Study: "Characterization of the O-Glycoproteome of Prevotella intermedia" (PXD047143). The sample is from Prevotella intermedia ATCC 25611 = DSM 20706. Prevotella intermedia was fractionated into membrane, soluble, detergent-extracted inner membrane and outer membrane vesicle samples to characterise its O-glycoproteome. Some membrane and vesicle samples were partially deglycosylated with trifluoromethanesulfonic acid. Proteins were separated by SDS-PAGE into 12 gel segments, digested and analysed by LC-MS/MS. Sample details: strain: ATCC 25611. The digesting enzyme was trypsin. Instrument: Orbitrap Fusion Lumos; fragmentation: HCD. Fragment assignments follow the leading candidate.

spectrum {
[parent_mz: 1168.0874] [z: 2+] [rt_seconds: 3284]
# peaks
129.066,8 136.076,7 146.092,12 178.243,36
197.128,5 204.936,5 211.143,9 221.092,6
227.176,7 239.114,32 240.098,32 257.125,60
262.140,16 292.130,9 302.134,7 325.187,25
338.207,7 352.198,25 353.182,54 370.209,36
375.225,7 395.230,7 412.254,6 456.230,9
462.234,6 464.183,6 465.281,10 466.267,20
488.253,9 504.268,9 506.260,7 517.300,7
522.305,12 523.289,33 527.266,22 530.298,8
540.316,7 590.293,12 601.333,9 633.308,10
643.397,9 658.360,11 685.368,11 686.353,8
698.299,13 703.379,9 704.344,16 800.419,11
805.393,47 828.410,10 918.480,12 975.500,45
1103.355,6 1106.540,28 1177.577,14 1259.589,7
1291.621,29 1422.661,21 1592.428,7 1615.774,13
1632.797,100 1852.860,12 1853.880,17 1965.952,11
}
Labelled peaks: 262.140 -> y2 +DK, 375.225 -> y3 +I, 504.268 -> y4 +E, 633.308 -> y5 +E, 704.344 -> y6 +A, 805.393 -> y7 +T, 918.480 -> y8 +I, 975.500 -> y9 +G, 1106.540 -> y10 +M, 1177.577 -> y11 +A, 1291.621 -> y12 +N, 1422.661 -> y13 +M, 1632.797 -> y15 +PL, 1965.952 -> y18 +LGY, 257.125 -> b2 +QQ, 370.209 -> b3 +I, 540.316 -> b5 +LG, 703.379 -> b6 +Y, 1615.774 -> y15-NH3, 239.114 -> b2-H2O, 240.098 -> b2-NH3, 352.198 -> b3-H2O, 353.182 -> b3-NH3, 465.281 -> b4-H2O, 466.267 -> b4-NH3, 522.305 -> b5-H2O, 523.289 -> b5-NH3, 685.368 -> b6-H2O, 686.353 -> b6-NH3, 211.143 -> int PL, 221.092 -> int GY, 227.176 -> int IL, 302.134 -> int TAE, 412.254 -> int QILG, 456.230 -> int PLMN, 527.266 -> int PLMNA, 136.076 -> immonium Y
Peptide call: QQILGYPLMNAMGITAEEIDK
Match confidence: 99%
PTMs: none; Molecular formula: C102H167N25O33S2; Monoisotopic mass: 2334.1600 Da; Precursor mass error: +0.1 ppm; Explained intensity: 74%; Backbone bonds with an ion: 16 of 20; Measured neutral mass: 2334.160 Da; Residues the ladder does not order: L4-G5, P7-L8, D20-K21